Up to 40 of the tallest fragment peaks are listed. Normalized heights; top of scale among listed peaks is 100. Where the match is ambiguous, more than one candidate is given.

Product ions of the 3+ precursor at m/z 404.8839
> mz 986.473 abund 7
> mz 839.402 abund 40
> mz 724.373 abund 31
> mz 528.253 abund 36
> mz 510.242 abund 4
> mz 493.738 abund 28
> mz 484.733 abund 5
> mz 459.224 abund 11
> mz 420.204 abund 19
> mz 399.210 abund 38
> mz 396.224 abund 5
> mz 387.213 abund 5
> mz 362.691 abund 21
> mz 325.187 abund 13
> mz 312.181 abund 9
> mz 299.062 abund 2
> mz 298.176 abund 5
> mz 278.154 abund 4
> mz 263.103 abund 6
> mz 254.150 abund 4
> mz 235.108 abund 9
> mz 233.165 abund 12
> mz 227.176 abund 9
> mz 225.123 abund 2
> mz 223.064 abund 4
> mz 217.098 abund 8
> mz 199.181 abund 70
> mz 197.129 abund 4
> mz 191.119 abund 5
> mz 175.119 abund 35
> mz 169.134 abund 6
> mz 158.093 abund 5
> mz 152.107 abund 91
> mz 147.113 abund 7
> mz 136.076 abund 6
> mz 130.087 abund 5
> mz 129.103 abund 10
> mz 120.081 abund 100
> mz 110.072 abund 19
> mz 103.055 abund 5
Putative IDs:
  LIFDK[Crotonyl]ESHR: 0.99
PTMs: crotonylation on K5 | Elemental formula: C55H85N15O16 | Error: -0.0 ppm | Species: Escherichia coli | Order taken from the database: none
Ion assignments:
175.119,y1
312.181,y2
399.210,y3
528.253,y4
724.373,y5
362.691,y5++
839.402,y6
420.204,y6++
986.473,y7
493.738,y7++
227.176,b2
158.093,y1-NH3
510.242,y4-H2O
484.733,y7-H2O++
199.181,a2
235.108,FD-CO internal
263.103,FD internal
459.224,FDK[Crotonyl] internal
110.072,imm. H
120.081,imm. F

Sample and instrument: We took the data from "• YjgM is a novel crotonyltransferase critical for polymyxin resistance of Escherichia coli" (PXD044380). Derived from Escherichia coli. Sample details: material: whole-cell protein; genotype: wild type; extract: crotonyl-lysine peptide enrichment. Digestion of the proteins employed trypsin. Fragmentation by HCD; spectra measured on Q Exactive.